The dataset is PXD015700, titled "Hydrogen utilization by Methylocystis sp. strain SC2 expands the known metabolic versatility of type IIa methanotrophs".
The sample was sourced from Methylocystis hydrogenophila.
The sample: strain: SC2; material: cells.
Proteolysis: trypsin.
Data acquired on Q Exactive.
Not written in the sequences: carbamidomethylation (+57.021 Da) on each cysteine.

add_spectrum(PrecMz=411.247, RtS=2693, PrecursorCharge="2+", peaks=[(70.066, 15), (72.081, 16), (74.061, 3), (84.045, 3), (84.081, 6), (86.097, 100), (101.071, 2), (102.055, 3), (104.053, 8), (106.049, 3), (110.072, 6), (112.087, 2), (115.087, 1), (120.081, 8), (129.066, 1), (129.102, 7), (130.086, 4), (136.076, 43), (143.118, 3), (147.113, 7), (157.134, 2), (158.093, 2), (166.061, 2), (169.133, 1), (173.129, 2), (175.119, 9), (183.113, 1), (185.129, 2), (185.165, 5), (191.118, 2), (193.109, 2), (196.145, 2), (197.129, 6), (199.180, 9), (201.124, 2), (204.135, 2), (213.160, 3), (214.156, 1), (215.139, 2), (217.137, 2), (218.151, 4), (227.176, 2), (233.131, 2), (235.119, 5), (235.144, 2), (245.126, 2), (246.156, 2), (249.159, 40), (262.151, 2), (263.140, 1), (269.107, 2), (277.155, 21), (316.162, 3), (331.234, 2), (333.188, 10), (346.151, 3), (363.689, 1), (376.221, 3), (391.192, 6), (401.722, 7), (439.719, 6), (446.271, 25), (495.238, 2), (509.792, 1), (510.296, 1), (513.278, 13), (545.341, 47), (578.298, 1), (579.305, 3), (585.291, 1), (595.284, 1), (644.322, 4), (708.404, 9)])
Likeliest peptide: LYVLASR (prob. 0.99)
PTMs: none; Theoretical neutral mass: 820.4807 Da; Backbone bonds with an ion: 6 of 6; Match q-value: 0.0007; Protein match: Glutathione reductase (gor, A0ABX6EKX1); Observed mass: 820.479 Da
Annotation: 72.081 is imm V, 86.097 is imm L/I, 112.087 is imm R-NH3, 136.076 is imm Y, 157.134 is internal LA-CO, 158.093 is y1-NH3, 175.119 is y1, 185.129 is internal LA, 185.165 is internal VL-CO, 213.160 is internal VL, 235.144 is internal YV-CO, 245.126 is y2-NH3, 249.159 is a2, 262.151 is y2, 263.140 is internal YV, 277.155 is b2, 316.162 is y3-NH3, 333.188 is y3, 376.221 is b3, 446.271 is y4, 545.341 is y5, 708.404 is y6